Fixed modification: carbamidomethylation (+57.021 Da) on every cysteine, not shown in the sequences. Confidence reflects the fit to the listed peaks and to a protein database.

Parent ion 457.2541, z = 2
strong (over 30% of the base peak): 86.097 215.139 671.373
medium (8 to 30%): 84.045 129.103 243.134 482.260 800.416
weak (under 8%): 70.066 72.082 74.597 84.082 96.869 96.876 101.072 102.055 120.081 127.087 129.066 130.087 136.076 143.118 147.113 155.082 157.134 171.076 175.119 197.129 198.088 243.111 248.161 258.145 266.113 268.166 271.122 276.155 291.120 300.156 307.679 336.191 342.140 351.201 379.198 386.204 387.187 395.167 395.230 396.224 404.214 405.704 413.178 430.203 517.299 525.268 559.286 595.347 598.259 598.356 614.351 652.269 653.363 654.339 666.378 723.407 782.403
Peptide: LEGPLQEK, probability 99%
Chemical formula: C40H68N10O14; Theoretical neutral mass: 912.4916 Da; Precursor mass error: +2.2 ppm; Matched intensity: 78%; Bonds covered: 7 of 7; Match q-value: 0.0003; Measured neutral mass: 912.494 Da
Annotation: y1 at 147.113; y2 at 276.155; y3 at 404.214; y4 at 517.299; y5 at 614.351; y5++ at 307.679; y6 at 671.373; y6++ at 336.191; y7 at 800.416; b2 at 243.134; b3 at 300.156; y1-H2O at 129.103; y1-NH3 at 130.087; y2-H2O at 258.145; y3-H2O at 386.204; y3-NH3 at 387.187; y6-H2O at 653.363; y7-H2O at 782.403; b4-H2O at 379.198; a2 at 215.139; internal-GP-CO at 127.087; internal-GP at 155.082; internal-GPL at 268.166; internal-GPLQ at 396.224; imm. P at 70.066; imm. E-H2O at 84.045; imm. K-NH3 at 84.082; imm. L/I at 86.097; imm. Q at 101.072; imm. E at 102.055

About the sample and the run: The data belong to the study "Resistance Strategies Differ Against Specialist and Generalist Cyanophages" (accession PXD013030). Experimental condition: organism: Synechococcus; treatment: cyanophage infection. Digestion protease: trypsin. Data were collected with HCD fragmentation on Q Exactive.